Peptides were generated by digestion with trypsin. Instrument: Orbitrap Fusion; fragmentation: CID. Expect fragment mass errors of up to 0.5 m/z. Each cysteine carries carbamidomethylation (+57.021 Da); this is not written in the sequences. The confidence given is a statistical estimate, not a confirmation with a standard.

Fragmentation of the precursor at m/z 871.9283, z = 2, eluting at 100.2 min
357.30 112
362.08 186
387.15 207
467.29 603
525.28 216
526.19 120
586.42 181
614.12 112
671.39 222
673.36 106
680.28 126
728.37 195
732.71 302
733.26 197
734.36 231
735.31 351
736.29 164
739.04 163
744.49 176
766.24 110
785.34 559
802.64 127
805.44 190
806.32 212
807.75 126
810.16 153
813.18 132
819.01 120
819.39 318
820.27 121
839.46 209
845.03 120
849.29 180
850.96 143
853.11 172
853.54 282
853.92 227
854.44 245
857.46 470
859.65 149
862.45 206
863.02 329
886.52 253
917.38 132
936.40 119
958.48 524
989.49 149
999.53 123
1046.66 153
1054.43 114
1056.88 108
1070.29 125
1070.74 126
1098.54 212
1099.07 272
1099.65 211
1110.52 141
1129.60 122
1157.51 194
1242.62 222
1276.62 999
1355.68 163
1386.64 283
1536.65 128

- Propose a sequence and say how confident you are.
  {"SGIVTQSALTGGGFPYTS": "99%"}

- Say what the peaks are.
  {"y4+": 467.29, "y6+": 671.39, "y7+": 728.37, "y8+": 785.34, "y9+": 886.52, "y10+": 999.53, "y12+": 1157.51, "y14+": 1386.64, "b4+": 357.30, "b6+": 586.42, "b7+": 673.36, "b8+": 744.49, "b9+": 857.46, "b10+": 958.48, "b13+": 1129.60, "b14+": 1276.62, "b16+": 1536.65, "b9-H2O+": 839.46, "b15-H2O+": 1355.68, "precursor-H2O++": 863.02}

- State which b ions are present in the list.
  b4, b6, b7, b8, b9, b10, b13, b14 and b16.

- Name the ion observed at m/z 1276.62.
  The peak at m/z 1276.62 is the ion b14+, which here means the first 14 residues (SGIVTQSALTGGGF), charge 1+.

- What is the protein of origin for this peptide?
  Uncharacterized protein (AB1Y20_020976, A0AB34JJ29), residues 189 to 206.

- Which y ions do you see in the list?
  y4, y6, y7, y8, y9, y10, y12 and y14.